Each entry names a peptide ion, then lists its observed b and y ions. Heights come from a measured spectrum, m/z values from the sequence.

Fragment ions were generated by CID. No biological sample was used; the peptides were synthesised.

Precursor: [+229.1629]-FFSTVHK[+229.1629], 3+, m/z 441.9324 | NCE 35
(257.171) 999 <y2(2+)> | (513.335) 669 <y2> | (376.276) 659 <y1> | (811.455) 370 <b5> | (712.387) 320 <b4> | (474.761) 180 <b6(2+)>
(377.239) 170 <b1> | (713.451) 130 <y4> | (306.705) 110 <y3(2+)> | (524.307) 50 <b2> | (611.339) 50 <b3> | (612.403) 50 <y3>
(357.229) 30 <y4(2+)>

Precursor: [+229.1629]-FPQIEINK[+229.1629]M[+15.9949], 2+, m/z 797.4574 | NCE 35
(1217.676) 999 <y8> | (377.239) 909 <b1> | (715.434) 609 <b4> | (714.934) 460 <b8(2+)> | (609.342) 300 <y8(2+)> | (844.477) 230 <b5>
(879.481) 170 <y5> | (750.438) 160 <y4> | (637.354) 140 <y3> | (957.561) 140 <b6> | (602.350) 130 <b3> | (992.565) 100 <y6>
(1071.604) 80 <b7> | (523.311) 50 <y2> | (1120.623) 30 <y7> | (474.291) 20 <b2>

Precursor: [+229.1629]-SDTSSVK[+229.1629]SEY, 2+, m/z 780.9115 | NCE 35
(690.375) 999 <b9(2+)> | (1129.594) 529 <y8> | (432.229) 480 <b2> | (582.337) 380 <b7(2+)> | (625.853) 210 <b8(2+)> | (755.414) 180 <y4>
(1028.546) 130 <y7> | (707.341) 100 <b5> | (941.514) 100 <y6> | (1244.621) 100 <y9> | (806.409) 90 <b6> | (533.277) 70 <b3>
(854.482) 70 <y5> | (317.202) 60 <b1> | (620.309) 60 <b4>

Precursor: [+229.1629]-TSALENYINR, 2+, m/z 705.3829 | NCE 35
(679.352) 999 <y5> | (731.414) 919 <b5> | (1079.548) 709 <y9> | (845.457) 539 <b6> | (602.371) 529 <b4> | (1008.520) 519 <b7>
(1235.647) 430 <b9> | (1121.604) 420 <b8> | (489.287) 380 <b3> | (921.479) 320 <y7> | (808.395) 290 <y6> | (331.218) 270 <b1>
(992.516) 270 <y8> | (418.250) 180 <b2> | (565.309) 130 <y4> | (461.243) 100 <y7(2+)> | (402.246) 70 <y3> | (289.162) 30 <y2>
(496.762) 10 <y8(2+)>

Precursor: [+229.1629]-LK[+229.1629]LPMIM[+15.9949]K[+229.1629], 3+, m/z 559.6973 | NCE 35
(407.302) 999 <b3(2+)> | (521.348) 539 <b5(2+)> | (577.890) 320 <b6(2+)> | (350.760) 310 <b2(2+)> | (636.395) 200 <y3> | (864.488) 190 <y5>
(523.311) 140 <y2> | (343.254) 100 <b1> | (432.748) 100 <y5(2+)> | (667.919) 90 <y7(2+)> | (813.596) 90 <b3> | (376.276) 70 <y1>
(455.828) 70 <b4(2+)> | (651.408) 60 <b7(2+)> | (700.512) 40 <b2> | (489.290) 30 <y6(2+)> | (767.436) 30 <y4> | (318.701) 20 <y3(2+)>
(977.573) 20 <y6> | (1041.689) 20 <b5> | (188.642) 10 <y1(2+)> | (1154.774) 10 <b6>

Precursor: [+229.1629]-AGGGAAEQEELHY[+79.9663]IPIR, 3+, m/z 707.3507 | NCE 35
(868.398) 999 <b14(2+)> | (878.428) 989 <y6> | (741.370) 949 <y5> | (811.856) 859 <b13(2+)> | (743.389) 659 <b7> | (439.718) 629 <y6(2+)>
(614.346) 500 <b6> | (385.256) 420 <y3> | (543.309) 400 <b5> | (1129.532) 400 <b10> | (1242.616) 380 <b11> | (498.340) 350 <y4>
(690.341) 350 <b12(2+)> | (991.512) 320 <y7> | (871.447) 310 <b8> | (496.260) 280 <y7(2+)> | (1000.490) 240 <b9> | (973.467) 180 <b16(2+)>
(560.781) 100 <y8(2+)> | (625.302) 70 <y9(2+)> | (916.924) 70 <b15(2+)> | (472.272) 60 <b4> | (689.332) 60 <y10(2+)> | (789.372) 60 <y12(2+)>
(910.422) 60 <y16(2+)> | (1120.555) 60 <y8> | (853.401) 40 <y14(2+)> | (1249.598) 40 <y9> | (301.207) 30 <b1> | (753.853) 30 <y11(2+)>
(881.912) 30 <y15(2+)> | (358.229) 20 <b2> | (371.188) 20 <y5(2+)> | (415.250) 20 <b3> | (288.203) 10 <y2> | (824.890) 10 <y13(2+)>

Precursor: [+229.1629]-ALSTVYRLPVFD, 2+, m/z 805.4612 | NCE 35
(738.942) 999 <b11(2+)> | (665.408) 490 <b10(2+)> | (510.806) 340 <b7(2+)> | (701.440) 230 <b5> | (1196.631) 210 <y10> | (1309.715) 150 <y11>
(301.207) 130 <b1> | (615.874) 130 <b9(2+)> | (567.348) 120 <b8(2+)> | (909.483) 120 <y7> | (414.291) 100 <b2> | (602.371) 100 <b4>
(1008.551) 90 <y8> | (1020.604) 90 <b7> | (1109.599) 90 <y9> | (864.503) 80 <b6> | (1133.688) 80 <b8> | (501.323) 70 <b3>
(477.234) 60 <y4> | (746.420) 60 <y6> | (590.318) 50 <y5> | (1329.809) 30 <b10> | (281.113) 20 <y2>

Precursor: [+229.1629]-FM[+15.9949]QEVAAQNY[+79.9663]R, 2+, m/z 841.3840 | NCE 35
(802.324) 999 <y6> | (901.393) 759 <y7> | (731.287) 699 <y5> | (880.444) 609 <b5> | (951.481) 549 <b6> | (781.375) 539 <b4>
(1022.518) 390 <b7> | (377.239) 370 <b1> | (1150.576) 280 <b8> | (532.192) 220 <y3> | (1305.529) 200 <y10> | (652.333) 180 <b3>
(524.274) 170 <b2> | (1030.435) 130 <y8> | (1507.649) 130 <b10> | (418.149) 80 <y2> | (1264.619) 70 <b9> | (653.268) 50 <y10(2+)>
(660.250) 20 <y4> | (1158.494) 20 <y9>

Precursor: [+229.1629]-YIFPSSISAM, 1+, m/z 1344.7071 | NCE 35
(1195.656) 999 <b9> | (653.386) 869 <b3> | (1037.587) 709 <b7> | (1124.619) 529 <b8> | (924.503) 460 <b6> | (506.318) 380 <b2>
(692.328) 230 <y7> | (839.397) 220 <y8> | (837.471) 140 <b5> | (393.234) 130 <b1> | (952.481) 50 <y9> | (750.439) 30 <b4>
(595.276) 10 <y6>

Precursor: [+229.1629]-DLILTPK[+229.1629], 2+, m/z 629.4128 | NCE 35
(473.328) 999 <y2> | (571.365) 659 <b3> | (687.460) 519 <y4> | (785.497) 490 <b5> | (684.449) 440 <b4> | (458.281) 420 <b2>
(574.376) 330 <y3> | (345.197) 320 <b1> | (800.544) 240 <y5> | (376.276) 180 <y1> | (913.628) 160 <y6> | (457.318) 20 <y6(2+)>
(882.550) 20 <b6> | (344.234) 10 <y4(2+)>

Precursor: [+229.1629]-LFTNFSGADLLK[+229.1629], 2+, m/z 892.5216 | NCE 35
(602.444) 999 <y3> | (1182.599) 959 <b9> | (1441.789) 729 <y11> | (376.276) 661 <y1> | (343.254) 607 <b1> | (932.561) 500 <y7>
(1408.767) 419 <b11> | (852.482) 405 <b5> | (1294.720) 391 <y10> | (845.529) 364 <y6> | (1295.683) 364 <b10> | (705.413) 338 <b4>
(717.471) 338 <y4> | (721.398) 310 <y11(2+)> | (1079.630) 283 <y8> | (1193.673) 283 <y9> | (490.323) 270 <b2> | (591.370) 243 <b3>
(939.514) 243 <b6> | (489.360) 203 <y2> | (1067.572) 149 <b8> | (788.508) 108 <y5> | (996.535) 108 <b7> | (540.319) 27 <y8(2+)>
(597.340) 27 <y9(2+)> | (647.864) 13 <y10(2+)>

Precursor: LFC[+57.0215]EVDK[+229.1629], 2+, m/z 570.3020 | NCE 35
(440.226) 999 <y5(2+)> | (491.303) 889 <y2> | (590.371) 380 <y3> | (649.301) 370 <b5> | (719.414) 290 <y4> | (376.276) 270 <y1>
(879.444) 240 <y5> | (421.190) 170 <b3> | (550.233) 170 <b4> | (764.328) 120 <b6> | (513.760) 100 <y6(2+)> | (261.160) 40 <b2>

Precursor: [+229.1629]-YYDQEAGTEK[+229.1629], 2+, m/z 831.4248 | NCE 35
(671.324) 999 <b3> | (991.526) 509 <y7> | (734.425) 290 <y5> | (928.425) 240 <b5> | (663.387) 180 <y4> | (1269.616) 170 <y9>
(376.276) 160 <y1> | (393.234) 140 <b1> | (999.462) 120 <b6> | (1106.553) 120 <y8> | (1286.574) 110 <b9> | (799.382) 100 <b4>
(863.467) 100 <y6> | (556.297) 90 <b2> | (505.318) 60 <y2> | (606.366) 50 <y3> | (1056.484) 40 <b7> | (1157.531) 40 <b8>